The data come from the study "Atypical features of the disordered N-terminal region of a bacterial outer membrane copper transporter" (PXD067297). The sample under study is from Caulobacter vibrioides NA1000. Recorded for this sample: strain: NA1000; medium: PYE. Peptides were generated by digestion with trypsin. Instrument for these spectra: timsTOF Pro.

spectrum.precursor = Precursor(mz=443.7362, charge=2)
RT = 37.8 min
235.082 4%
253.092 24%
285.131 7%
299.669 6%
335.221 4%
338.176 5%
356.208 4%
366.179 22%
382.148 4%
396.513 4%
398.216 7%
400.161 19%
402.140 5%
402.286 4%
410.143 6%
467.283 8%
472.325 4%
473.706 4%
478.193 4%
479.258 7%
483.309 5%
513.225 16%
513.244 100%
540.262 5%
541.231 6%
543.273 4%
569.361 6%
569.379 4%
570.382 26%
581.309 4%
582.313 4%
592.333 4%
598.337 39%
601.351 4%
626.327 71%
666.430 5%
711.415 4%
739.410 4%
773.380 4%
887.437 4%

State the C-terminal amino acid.
E (glutamate).

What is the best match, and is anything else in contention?
  LFHDLLE, probability 95%

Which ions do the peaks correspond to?
773.38: y(6); 398.22: b(3) +LFH; 513.24: b(4) +D; 626.33: b(5) +L; 739.41: b(6) +L; 711.42: a(6); 400.16: internal FHD; 479.26: internal HDLL

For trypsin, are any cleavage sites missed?
It has none.

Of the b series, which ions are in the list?
b3, b4, b5 and b6.

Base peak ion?
The signal at m/z 513.244 is annotated b(4): the first 4 residues (LFHD), charge 1+.

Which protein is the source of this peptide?
Response regulator receiver protein DivK (divK, A0A0H3C9D0), residues 17 to 23.